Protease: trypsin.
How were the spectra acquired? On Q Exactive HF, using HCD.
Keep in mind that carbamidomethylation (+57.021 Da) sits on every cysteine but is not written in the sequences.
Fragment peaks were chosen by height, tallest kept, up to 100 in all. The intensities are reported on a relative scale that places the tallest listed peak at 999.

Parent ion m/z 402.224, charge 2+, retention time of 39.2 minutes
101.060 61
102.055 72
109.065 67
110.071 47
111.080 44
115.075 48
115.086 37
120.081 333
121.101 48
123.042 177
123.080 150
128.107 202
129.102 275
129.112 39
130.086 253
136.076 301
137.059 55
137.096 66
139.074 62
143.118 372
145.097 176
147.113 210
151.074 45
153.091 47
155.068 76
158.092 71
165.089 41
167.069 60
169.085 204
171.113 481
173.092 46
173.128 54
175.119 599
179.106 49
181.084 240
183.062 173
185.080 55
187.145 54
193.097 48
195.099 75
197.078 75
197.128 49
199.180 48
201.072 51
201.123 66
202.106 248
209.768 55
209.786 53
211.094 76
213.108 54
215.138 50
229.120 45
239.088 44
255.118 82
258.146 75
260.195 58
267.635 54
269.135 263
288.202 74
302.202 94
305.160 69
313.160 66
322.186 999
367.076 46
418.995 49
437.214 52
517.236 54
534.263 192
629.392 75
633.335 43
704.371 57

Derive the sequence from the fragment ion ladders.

Neutral mass 802.433 Da (precursor m/z 402.224, 2+).

y series, C-terminal residue first, counted from water plus a proton (19.018):
y1 175.119: +156.101 = R
y2 322.186: +147.067 = F
y3 437.214: +115.028 = D
y4 534.263: +97.049 = P
y5 633.335: +99.072 = V
y6 704.371: +71.036 = A
Step from the final y ion to the whole peptide (MH+): 99.07 = V

Assigned peptide VAVPDFR, theoretical mass 802.434 Da.

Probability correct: 99%
Annotation:
322.186,y2
175.119,y1
171.113,b2
143.118,a2
120.081,F immonium
534.263,y4
158.092,y1-NH3
305.160,y2-NH3
704.371,y6
517.236,y4-NH3
267.635,y4++
437.214,y3
633.335,y5
129.112,R immonium